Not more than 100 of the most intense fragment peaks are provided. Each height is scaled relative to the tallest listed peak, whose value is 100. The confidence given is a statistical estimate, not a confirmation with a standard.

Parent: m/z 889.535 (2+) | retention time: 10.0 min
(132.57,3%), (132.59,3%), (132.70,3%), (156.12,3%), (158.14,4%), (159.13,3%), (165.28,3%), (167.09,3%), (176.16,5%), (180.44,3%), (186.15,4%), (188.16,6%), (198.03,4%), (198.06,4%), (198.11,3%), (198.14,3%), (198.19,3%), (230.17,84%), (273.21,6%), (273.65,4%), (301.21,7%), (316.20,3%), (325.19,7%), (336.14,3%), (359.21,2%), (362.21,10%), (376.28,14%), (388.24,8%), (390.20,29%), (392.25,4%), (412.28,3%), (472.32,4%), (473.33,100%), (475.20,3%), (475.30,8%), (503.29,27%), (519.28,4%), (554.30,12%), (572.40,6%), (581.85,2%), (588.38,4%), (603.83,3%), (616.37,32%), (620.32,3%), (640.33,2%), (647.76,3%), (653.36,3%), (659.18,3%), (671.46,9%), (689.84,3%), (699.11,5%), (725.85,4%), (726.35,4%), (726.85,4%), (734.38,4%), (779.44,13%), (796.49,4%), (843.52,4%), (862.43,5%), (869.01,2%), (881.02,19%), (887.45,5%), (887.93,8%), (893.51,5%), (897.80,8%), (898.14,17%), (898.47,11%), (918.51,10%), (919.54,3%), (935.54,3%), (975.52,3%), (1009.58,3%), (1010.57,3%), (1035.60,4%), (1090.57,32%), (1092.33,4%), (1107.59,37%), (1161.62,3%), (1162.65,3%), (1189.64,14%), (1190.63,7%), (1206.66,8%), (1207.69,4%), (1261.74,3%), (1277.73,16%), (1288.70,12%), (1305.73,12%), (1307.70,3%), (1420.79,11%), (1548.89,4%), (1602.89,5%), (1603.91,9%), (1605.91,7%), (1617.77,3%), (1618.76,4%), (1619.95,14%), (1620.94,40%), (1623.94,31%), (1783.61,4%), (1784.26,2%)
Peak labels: 473.33 y2 | 230.17 intact tag | 1107.59 b7 | 1090.57 b7-NH3 | 616.37 b3 | 390.20 b1 | 503.29 b2 | 881.02 p-NH3^2 | 1277.73 a9 | 376.28 y1 | 1189.64 b8-NH3 | 779.44 b4 | 1305.73 b9 | 554.30 b7^2 | 1288.70 b9-NH3 | 918.51 b5-NH3 | 362.21 a1 | 671.46 y4 | 475.30 a2 | 1206.66 b8 | 572.40 y3 | 843.52 y6 | 935.54 b5 | 603.83 b8^2 | 581.85 y8^2
Putative IDs:
1) (tmt)-C(cam)LLYRGDVVPK(tmt)	secure
Modifications: a TMT 6/10/11-plex tag on the N-terminus, carbamidomethylation on C1 and a TMT 6/10/11-plex tag on K11
Formula: C75[13C]8H138N18[15N]2O20S
Monoisotopic mass: 1777.0326 Da
Share of listed intensity explained: 57%
Measured neutral mass: 1777.055 Da

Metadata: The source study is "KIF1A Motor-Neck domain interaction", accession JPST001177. The biological source of the sample is Sus scrofa. Proteolysis: trypsin. Instrument used: LTQ Orbitrap Velos. Fragmentation used: HCD.